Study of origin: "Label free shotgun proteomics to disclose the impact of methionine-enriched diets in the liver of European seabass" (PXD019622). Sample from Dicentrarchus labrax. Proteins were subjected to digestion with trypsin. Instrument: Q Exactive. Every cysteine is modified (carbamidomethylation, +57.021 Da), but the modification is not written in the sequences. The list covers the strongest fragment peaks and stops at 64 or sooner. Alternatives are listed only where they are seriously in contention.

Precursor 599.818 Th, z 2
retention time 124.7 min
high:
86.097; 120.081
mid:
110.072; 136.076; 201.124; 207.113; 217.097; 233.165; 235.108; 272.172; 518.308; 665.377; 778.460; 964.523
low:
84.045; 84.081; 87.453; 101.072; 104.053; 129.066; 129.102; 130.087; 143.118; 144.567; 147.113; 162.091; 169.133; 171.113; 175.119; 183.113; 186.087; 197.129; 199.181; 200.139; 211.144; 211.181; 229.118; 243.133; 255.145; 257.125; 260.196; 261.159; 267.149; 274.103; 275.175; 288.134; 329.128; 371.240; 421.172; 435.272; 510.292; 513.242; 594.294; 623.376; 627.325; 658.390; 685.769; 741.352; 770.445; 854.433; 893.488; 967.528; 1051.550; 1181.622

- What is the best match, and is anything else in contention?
  FSADLFFVPR
Certainty: 99%
Other candidates: none in contention

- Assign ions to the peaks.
  175.119 -> y1+; 272.172 -> y2+; 371.240 -> y3+; 518.308 -> y4+; 665.377 -> y5+; 778.460 -> y6+; 893.488 -> y7+; 964.523 -> y8+; 1051.550 -> y9+; 235.108 -> b2+; 421.172 -> b4+; 255.145 -> y2-NH3+; 217.097 -> b2-H2O+; 288.134 -> b3-H2O+; 207.113 -> a2+; 169.133 -> internal VP-CO; 197.129 -> internal VP; 201.124 -> internal DL-CO; 229.118 -> internal DL; 233.165 -> internal LF-CO; 261.159 -> internal LF; 274.103 -> internal SAD; 86.097 -> L/I immonium; 120.081 -> F immonium

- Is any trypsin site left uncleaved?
  There are none.

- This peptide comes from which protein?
  Protein archease (A0A8C4EC29), residues 88 to 97.

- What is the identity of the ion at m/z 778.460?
  It is y6+ at m/z 778.460: the last 6 residues (LFFVPR), charge 1+.

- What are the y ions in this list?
  y1, y2, y3, y4, y5, y6, y7, y8 and y9.